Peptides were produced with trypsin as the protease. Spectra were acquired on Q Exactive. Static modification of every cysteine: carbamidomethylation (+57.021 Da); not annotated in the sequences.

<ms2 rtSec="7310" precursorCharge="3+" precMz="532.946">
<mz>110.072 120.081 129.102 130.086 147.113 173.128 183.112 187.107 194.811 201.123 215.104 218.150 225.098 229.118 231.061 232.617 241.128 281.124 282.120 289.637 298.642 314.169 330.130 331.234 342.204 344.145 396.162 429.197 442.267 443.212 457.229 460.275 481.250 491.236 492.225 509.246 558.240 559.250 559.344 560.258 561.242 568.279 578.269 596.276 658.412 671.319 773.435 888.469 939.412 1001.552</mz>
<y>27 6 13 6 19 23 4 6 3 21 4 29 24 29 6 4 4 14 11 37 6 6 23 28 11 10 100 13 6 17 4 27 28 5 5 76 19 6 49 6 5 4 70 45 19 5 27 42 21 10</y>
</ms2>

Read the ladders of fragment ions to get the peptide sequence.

Taking the precursor at m/z 532.946 with its charge of 3+, we get a neutral mass of 1595.816 Da.

Stepping through the y ions from the C-terminus, beginning from water plus a proton (19.018):
y1 147.113: +128.095 = K
y2 218.150: +71.037 = A
y3 331.234: +113.084 = L/I
y4 460.275: +129.041 = E
y5 559.344: +99.069 = V
y6 658.412: +99.068 = V
y7 773.435: +115.023 = D
y8 888.469: +115.034 = D
y9 1001.552: +113.083 = L/I
Spacing between the final y ion and MH+: 595.27 = a gap that this step does not resolve

b ions, from the N-terminus, starting at a proton (1.007):
b2 225.098: +224.091 = a gap that may be H + S (this step gives no order)
b3 282.120: +57.022 = G
b4 396.162: +114.042 = N
b5 509.246: +113.084 = L/I
b6 596.276: +87.030 = S
b? 939.412: +343.136 = a gap that this step does not resolve

What the steps support is (224.091 Da)GNLSLDDVVELAK; they leave the rest open. Each L may be isoleucine.

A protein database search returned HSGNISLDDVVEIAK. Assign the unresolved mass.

224.091 Da is HS, whose residues add up to 224.091.
The peptide's calculated mass is 1595.816 Da.

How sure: 0.99
Fragment matches:
- imm(H), 110.072
- y1-H2O, 129.102
- y1-NH3, 130.086
- y1, 147.113
- int. DV-CO, 187.107
- y2-NH3, 201.123
- int. DV, 215.104
- y2, 218.150
- b2, 225.098
- int. LD, 229.118
- int. DD, 231.061
- b3, 282.120
- b6-H2O^2+, 289.637
- b6^2+, 298.642
- int. DVV, 314.169
- int. DDV, 330.130
- y3, 331.234
- int. VEI, 342.204
- int. LDD, 344.145
- b4, 396.162
- int. DDVV, 429.197
- y4-H2O, 442.267
- int. LDDV, 443.212
- y4, 460.275
- a5, 481.250
- b5-H2O, 491.236
- b5, 509.246
- y5, 559.344
- a6, 568.279
- b6-H2O, 578.269
- b6, 596.276
- y6, 658.412
- y7, 773.435
- y8, 888.469
- b9, 939.412
- y9, 1001.552